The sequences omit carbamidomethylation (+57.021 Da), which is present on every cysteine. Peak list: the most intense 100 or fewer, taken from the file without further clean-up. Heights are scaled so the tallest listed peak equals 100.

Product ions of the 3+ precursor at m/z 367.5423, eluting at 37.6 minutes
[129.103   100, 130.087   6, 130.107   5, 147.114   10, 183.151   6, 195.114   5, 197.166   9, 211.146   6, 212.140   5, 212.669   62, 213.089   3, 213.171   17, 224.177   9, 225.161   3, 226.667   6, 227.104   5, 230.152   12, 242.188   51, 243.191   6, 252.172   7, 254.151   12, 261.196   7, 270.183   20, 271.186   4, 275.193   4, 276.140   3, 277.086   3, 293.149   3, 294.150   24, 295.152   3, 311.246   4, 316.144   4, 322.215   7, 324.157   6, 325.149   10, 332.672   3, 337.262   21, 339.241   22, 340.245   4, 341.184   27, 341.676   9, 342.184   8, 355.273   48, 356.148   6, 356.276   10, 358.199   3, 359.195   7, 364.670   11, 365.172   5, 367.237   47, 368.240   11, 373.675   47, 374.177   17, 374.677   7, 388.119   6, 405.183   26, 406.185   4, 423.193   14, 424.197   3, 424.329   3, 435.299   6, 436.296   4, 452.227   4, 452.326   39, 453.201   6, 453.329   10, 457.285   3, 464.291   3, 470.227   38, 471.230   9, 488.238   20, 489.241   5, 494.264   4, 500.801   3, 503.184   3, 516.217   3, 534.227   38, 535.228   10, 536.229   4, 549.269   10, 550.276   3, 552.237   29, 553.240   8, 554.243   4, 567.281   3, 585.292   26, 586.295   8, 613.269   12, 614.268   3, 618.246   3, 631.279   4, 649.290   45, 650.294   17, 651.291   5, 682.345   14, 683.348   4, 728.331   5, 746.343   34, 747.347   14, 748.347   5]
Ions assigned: 129.103 is y1-H2O, 130.087 is y1-NH3, 130.107 is y1-H2O isotope, 147.114 is y1, 183.151 is int. IP-CO, 195.114 is int. PP, 211.146 is int. IP, 224.177 is b2-H2O, 225.161 is b2-NH3, 226.667 is b4++, 227.104 is int. PE, 230.152 is y2-CH4SO, 242.188 is b2, 243.191 is b2 isotope, 275.193 is b5++, 276.140 is y2-H2O, 277.086 is int. EM[Oxidation], 293.149 is y5-CH4SO++, 294.150 is y2, 295.152 is y2 isotope, 316.144 is y5-H2O++, 324.157 is int. PPE, 325.149 is y5++, 337.262 is b3-H2O, 339.241 is int. KIP, 340.245 is int. KIP isotope, 341.676 is y6-CH4SO++, 355.273 is b3, 356.148 is int. PEE, 356.276 is b3 isotope, 359.195 is y3-CH4SO, 364.670 is y6-H2O++, 365.172 is y6-H2O++ isotope, 373.675 is y6++, 374.177 is y6++ isotope, 374.677 is y6++ 2nd isotope, 405.183 is y3-H2O, 406.185 is y3-H2O isotope, 423.193 is y3, 424.197 is y3 isotope, 424.329 is a4, 435.299 is b4-NH3, 436.296 is int. KIPP, 452.326 is b4, 453.201 is int. PPEE, 453.329 is b4 isotope, 488.238 is y4-CH4SO, 489.241 is y4-CH4SO isotope, 494.264 is y8++, 503.184 is int. PEEM[Oxidation], 534.227 is y4-H2O, 535.228 is y4-H2O isotope, 536.229 is y4-H2O 2nd isotope, 552.237 is y4, 553.240 is y4 isotope, 554.243 is y4 2nd isotope, 585.292 is y5-CH4SO, 586.295 is y5-CH4SO isotope, 631.279 is y5-H2O, 649.290 is y5, 650.294 is y5 isotope, 682.345 is y6-CH4SO, 683.348 is y6-CH4SO isotope, 728.331 is y6-H2O, 746.343 is y6, 747.347 is y6 isotope, 748.347 is y6 2nd isotope
Top hit: LKIPPEEM[Oxidation]K
Est. probability: 0.99
Chemical formula: C49H85N11O15S
Precursor error: +9.4 ppm
Bond coverage: 8 of 8
Species: Homo sapiens
Measured neutral mass: 1099.605 Da
Order not shown by the fragments: none

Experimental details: The sample is from Homo sapiens. Protease for the digest: trypsin. Frag. method: HCD.